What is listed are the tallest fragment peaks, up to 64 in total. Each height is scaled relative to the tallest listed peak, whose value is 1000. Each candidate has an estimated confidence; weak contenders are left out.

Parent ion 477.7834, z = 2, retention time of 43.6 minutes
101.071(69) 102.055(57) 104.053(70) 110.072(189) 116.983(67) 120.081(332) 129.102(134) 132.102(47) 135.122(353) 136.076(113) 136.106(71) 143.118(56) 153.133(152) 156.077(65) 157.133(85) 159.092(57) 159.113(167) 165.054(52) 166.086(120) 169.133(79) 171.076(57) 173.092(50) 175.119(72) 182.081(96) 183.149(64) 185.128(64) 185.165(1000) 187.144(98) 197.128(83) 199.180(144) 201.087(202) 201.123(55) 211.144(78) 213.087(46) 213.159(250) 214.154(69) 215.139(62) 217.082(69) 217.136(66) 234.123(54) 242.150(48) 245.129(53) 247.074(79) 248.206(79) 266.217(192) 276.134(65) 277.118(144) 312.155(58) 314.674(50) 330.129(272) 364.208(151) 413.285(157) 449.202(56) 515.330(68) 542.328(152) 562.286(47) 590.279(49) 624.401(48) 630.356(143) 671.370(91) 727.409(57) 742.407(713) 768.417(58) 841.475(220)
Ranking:
* IVAEEFLK[Label:13C(6)], probability 0.99
Mods: a heavy SILAC label on K8 | Chemical formula: C39[13C]6H73N9O13 | Theoretical neutral mass: 953.5529 Da | Bonds covered: 7 of 7 | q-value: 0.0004 | From protein: Actin-related protein 2/3 complex subunit 4 (Arpc4, P59999) | Taxon: Mus musculus | Observed mass: 953.552 Da
Peaks accounted for: {"immonium E": 102.055, "immonium F": 120.081, "y1-H2O+": 135.122, "y1-NH3+": 136.106, "y1+": 153.133, "int(AE-CO)": 173.092, "a2+": 185.165, "int(AE)": 201.087, "b2+": 213.159, "y2-H2O+": 248.206, "y2+": 266.217, "int(EF)": 277.118, "int(AEE)": 330.129, "y3+": 413.285, "y4+": 542.328, "y5+": 671.370, "y6+": 742.407, "y7+": 841.475}

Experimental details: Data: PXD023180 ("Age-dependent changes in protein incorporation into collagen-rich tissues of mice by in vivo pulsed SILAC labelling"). The sample originates from Mus musculus. Digestion enzyme: trypsin. Fragmented by HCD.